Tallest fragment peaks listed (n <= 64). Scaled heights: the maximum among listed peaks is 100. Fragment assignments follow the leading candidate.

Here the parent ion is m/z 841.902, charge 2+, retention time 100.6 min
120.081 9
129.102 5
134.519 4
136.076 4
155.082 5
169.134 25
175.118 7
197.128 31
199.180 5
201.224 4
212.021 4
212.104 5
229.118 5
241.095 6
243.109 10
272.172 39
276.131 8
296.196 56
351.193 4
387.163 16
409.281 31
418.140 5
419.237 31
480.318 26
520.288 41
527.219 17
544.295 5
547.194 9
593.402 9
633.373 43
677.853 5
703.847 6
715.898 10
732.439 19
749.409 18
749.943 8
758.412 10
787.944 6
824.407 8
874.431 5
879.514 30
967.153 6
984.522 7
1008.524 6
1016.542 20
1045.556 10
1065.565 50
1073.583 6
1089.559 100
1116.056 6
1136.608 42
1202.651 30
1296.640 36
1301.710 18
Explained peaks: 120.081 [imm. F]; 175.118 [y1]; 241.095 [b2-H2O]; 243.109 [internal-NQ]; 272.172 [y2]; 387.163 [b3]; 418.140 [internal-C[Carbamidomethyl]AGE]; 419.237 [y3]; 520.288 [y4]; 547.194 [b4]; 633.373 [y5]; 703.847 [y12-H2O++]; 732.439 [y6]; 879.514 [y7]; 1065.565 [y9]; 1136.608 [y10]; 1296.640 [y11]
Proposed sequence: [Carbamyl]-TNQC[Carbamidomethyl]AGEFVITFPR
Conf.: 99%
PTMs: carbamylation on the N-terminus and carbamidomethylation on C4
Calculated mass: 1681.7882 Da
Share of listed intensity explained: 43%
Cleavages seen: 10 of 13
Order not shown by the fragments: T1-Q3, G6-E7

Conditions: Taxon: Homo sapiens. Conditions of this sample: strain: U2OS; treatment: hydroxyurea; time: 2 h; extract: His10-SUMO-2 conjugate purification (denaturing). For digestion, trypsin was used. Precursor fragmentation: HCD.